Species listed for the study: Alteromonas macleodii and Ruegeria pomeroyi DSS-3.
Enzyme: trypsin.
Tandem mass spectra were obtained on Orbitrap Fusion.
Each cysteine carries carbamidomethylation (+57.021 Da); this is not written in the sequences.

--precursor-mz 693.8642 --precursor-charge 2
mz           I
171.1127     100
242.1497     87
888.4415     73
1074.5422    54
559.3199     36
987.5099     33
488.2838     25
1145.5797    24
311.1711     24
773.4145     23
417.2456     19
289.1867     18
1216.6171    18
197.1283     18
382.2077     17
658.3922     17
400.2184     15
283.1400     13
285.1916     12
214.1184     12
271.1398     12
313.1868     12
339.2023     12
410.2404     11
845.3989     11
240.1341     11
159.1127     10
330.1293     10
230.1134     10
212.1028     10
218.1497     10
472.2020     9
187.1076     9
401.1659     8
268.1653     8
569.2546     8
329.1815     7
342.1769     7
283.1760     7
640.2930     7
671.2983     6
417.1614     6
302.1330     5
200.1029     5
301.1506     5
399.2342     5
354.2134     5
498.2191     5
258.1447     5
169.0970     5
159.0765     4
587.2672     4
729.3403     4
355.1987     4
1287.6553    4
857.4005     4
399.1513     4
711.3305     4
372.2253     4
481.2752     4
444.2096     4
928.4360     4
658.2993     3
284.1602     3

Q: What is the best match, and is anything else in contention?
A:
1. VAAASVDDVAAQAAK (confident, 99%)

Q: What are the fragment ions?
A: 218.1497 y2; 289.1867 y3; 417.2456 y4; 488.2838 y5; 559.3199 y6; 658.3922 y7; 773.4145 y8; 888.4415 y9; 987.5099 y10; 1074.5422 y11; 1145.5797 y12; 1216.6171 y13; 1287.6553 y14; 171.1127 b2; 242.1497 b3; 313.1868 b4; 400.2184 b5; 729.3403 b8; 399.2342 y4-H2O; 382.2077 b5-H2O; 481.2752 b6-H2O; 711.3305 b8-H2O; 285.1916 a4; 372.2253 a5; 159.0765 internal-AS; 159.1127 internal-SV-CO; 169.0970 internal-SV-H2O; 187.1076 internal-SV; 200.1029 internal-AQ; 212.1028 internal-AAS-H2O; 214.1184 internal-AAA; 230.1134 internal-AAS; 240.1341 internal-ASV-H2O; 258.1447 internal-ASV; 271.1398 internal-AAQ; 301.1506 internal-AAAS; 302.1330 internal-SVD; 329.1815 internal-AASV; 330.1293 internal-VDD; 342.1769 internal-AAQA; 401.1659 internal-DDVA; 417.1614 internal-SVDD